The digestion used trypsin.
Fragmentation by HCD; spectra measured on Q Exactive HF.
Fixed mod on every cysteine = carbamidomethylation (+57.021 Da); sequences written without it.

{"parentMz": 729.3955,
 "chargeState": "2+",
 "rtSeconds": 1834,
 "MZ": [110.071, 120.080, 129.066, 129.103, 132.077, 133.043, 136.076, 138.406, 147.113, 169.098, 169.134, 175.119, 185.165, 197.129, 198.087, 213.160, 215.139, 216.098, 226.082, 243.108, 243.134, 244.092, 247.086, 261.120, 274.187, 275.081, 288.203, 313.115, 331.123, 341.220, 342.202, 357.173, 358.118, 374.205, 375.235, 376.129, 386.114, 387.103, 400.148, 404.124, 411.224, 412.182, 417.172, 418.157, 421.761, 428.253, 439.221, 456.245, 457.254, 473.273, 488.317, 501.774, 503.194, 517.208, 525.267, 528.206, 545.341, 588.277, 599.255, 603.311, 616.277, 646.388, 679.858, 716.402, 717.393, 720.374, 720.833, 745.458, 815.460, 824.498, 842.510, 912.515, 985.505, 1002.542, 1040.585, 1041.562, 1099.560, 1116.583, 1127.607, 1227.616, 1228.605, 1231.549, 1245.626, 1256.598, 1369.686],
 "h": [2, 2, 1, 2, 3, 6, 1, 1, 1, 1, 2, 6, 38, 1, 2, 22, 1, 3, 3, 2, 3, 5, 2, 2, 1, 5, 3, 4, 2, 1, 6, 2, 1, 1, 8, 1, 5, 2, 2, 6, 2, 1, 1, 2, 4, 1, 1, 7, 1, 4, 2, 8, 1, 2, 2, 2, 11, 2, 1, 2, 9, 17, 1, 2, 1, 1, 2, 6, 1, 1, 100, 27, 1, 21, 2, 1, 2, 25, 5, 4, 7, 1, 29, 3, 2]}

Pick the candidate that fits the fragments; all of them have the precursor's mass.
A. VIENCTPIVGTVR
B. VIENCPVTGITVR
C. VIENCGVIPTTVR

VIENCPVTGITVR, option B. Matching b and y ions: 14 for A, 18 for B and 14 for C.

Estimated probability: 0.99
Marked peaks: 842.510 [y_8] | 185.165 [a_2] | 1245.626 [y_11] | 1116.583 [y_10] | 213.160 [b_2] | 1002.542 [y_9] | 646.388 [y_6] | 545.341 [y_5] | 616.277 [b_5] | 501.774 [y_9 2+] | 375.235 [y_3] | 456.245 [b_4] | 1228.605 [y_11-NH3] | 745.458 [y_7] | 133.043 [imm(C(cam))] | 404.124 [internal-ENC] | 342.202 [b_3] | 175.119 [y_1] | 275.081 [internal-NC] | 244.092 [internal-EN] | 386.114 [internal-ENC-H2O] | 421.761 [y_8 2+] | 1227.616 [y_11-H2O] | 226.082 [internal-EN-H2O] | 243.134 [internal-IE] | 216.098 [internal-EN-CO] | 1099.560 [y_10-NH3] | 488.317 [y_4] | 517.208 [internal-IENC] | 169.134 [internal-PV-CO] | 247.086 [internal-NC-CO] | 274.187 [y_2] | 599.255 [b_5-NH3] | 428.253 [a_4] | 824.498 [y_8-H2O] | 985.505 [y_9-NH3] | 679.858 [y_12 2+] | 439.221 [b_4-NH3] | 215.139 [internal-IT] | 197.129 [internal-PV]